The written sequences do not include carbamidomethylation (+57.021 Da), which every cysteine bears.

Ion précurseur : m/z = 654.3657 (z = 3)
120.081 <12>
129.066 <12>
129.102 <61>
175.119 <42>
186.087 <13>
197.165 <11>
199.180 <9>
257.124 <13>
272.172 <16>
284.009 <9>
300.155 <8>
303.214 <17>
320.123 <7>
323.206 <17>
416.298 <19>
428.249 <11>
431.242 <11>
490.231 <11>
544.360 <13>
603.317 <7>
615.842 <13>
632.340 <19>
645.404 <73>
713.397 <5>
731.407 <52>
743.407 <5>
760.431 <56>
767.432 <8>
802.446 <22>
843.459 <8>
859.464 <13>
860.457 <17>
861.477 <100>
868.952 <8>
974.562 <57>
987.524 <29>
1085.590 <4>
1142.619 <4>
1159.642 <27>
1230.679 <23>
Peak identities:
175.119 → y1+
303.214 → y2+
416.298 → y3+
544.360 → y4+
645.404 → y5+
323.206 → y5++
760.431 → y6+
861.477 → y7+
431.242 → y7++
974.562 → y8+
1159.642 → y10+
1230.679 → y11+
615.842 → y11++
860.457 → y16++
428.249 → b4+
632.340 → b6+
731.407 → b7+
802.446 → b8+
859.464 → b9+
987.524 → b10+
743.407 → y6-NH3+
1085.590 → y9-NH3+
1142.619 → y10-NH3+
713.397 → b7-H2O+
129.066 → AG internal
186.087 → GQ internal
257.124 → AGQ internal
300.155 → LAD internal
320.123 → DFG internal
120.081 → F immonium
Suggested sequence: KLADFGVAGQLTDTQIKR, 99%
Modified residues: none
Calculated mass: 1960.0742 Da
Precursor mass error: +0.6 ppm

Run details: The sample derives from Homo sapiens. Fragmentation technique: HCD.